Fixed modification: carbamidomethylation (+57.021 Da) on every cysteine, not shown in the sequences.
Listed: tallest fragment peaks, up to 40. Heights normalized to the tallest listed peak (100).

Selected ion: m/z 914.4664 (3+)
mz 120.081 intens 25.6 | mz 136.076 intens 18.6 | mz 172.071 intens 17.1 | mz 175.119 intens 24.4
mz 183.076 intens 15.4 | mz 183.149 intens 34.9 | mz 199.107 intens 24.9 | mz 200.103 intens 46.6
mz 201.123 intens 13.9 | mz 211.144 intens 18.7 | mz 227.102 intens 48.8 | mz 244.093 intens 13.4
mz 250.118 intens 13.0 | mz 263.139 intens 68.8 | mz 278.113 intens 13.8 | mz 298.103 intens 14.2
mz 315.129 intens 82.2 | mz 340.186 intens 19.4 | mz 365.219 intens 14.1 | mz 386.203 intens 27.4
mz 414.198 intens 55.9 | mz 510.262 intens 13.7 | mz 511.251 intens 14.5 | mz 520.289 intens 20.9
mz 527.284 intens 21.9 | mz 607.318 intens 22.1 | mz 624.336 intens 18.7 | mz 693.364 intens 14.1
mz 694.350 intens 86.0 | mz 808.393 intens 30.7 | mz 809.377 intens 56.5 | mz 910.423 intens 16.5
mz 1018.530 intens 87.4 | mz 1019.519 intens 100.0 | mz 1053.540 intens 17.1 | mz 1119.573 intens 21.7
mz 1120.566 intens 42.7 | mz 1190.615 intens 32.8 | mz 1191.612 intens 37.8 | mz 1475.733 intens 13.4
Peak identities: 175.12 -> y(1), 520.29 -> y(4), 607.32 -> y(5), 694.35 -> y(6), 809.38 -> y(7), 1019.52 -> y(9), 510.26 -> y(9)²⁺, 1120.57 -> y(10), 200.10 -> b(2), 315.13 -> b(3), 414.20 -> b(4), 527.28 -> b(5), 183.08 -> b(2)-NH3, 298.10 -> b(3)-NH3, 808.39 -> b(9)-H2O, 910.42 -> b(10)-NH3, 386.20 -> a(4), 172.07 -> NG internal, 183.15 -> PI-CO internal, 199.11 -> TP internal, 211.14 -> PI internal, 227.10 -> PE internal, 244.09 -> QD internal, 340.19 -> PEI internal, 511.25 -> PEIGN internal, 624.34 -> PEIGNL internal, 120.08 -> imm. F
Leading candidate: AQDVIANGGTPEIGNLATPIN[Deamidated]SSPFTR 0.95
Modified residues: deamidation on N21; Monoisotopic mass: 2740.3668 Da; Precursor mass error: +3.9 ppm; Bonds covered: 11 of 26; From protein: Photosystem I reaction center subunit XI (psaL, P95822); Residues: 2-28; Organism: Synechococcus elongatus; Measured neutral mass: 2740.377 Da; Residues whose order the peaks leave open: A1-Q2, A6-A17, P19-I20, P24-T26

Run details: Sample origin: Synechococcus elongatus PCC 7942 = FACHB-805. The sample: strain: PCC 7942; material: isolated thylakoid membranes; genotype: wild type; medium: BG11; treatment: growth light (40 µmol photons m-2 s-1); time: 14 days. Protein digestion was performed with trypsin. Note that the instrument was Q Exactive.